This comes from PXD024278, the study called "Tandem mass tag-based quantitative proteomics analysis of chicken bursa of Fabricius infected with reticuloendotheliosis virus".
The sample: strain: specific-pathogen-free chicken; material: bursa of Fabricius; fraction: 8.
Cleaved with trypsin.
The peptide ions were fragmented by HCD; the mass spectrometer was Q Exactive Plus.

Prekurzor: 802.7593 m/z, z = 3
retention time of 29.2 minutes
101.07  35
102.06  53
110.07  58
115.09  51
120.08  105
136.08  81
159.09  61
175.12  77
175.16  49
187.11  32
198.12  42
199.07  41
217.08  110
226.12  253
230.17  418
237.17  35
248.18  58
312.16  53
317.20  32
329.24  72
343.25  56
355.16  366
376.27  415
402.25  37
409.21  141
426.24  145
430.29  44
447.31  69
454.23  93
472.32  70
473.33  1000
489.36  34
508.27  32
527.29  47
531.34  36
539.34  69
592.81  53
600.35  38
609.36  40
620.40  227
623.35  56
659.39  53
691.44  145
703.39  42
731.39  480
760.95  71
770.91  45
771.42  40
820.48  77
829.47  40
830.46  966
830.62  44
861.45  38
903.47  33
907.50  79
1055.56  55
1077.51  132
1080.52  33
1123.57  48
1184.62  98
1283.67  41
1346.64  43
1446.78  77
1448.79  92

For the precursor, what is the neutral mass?
That works out to 2405.256 Da: (m/z − 1.00728) × 3.

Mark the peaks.
376.27 -> y1; 473.33 -> y2; 237.17 -> y2++; 620.40 -> y3; 691.44 -> y4; 820.48 -> y5; 907.50 -> y6; 1123.57 -> y8; 329.24 -> b1; 731.39 -> b4; 830.46 -> b5; 1055.56 -> b7; 1184.62 -> b8; 1283.67 -> b9; 187.11 -> internal-VS; 198.12 -> internal-PQ-CO; 199.07 -> internal-SE-H2O; 217.08 -> internal-SE; 226.12 -> internal-PQ; 355.16 -> internal-PQE; 454.23 -> internal-EVPQ; 101.07 -> Q immonium; 102.06 -> E immonium; 120.08 -> F immonium; 230.17 -> tag ion

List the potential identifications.
1) [+229.1629]-VC[+57.0215]LEVPQEVSESEAFPK[+229.1629]: very high, 99%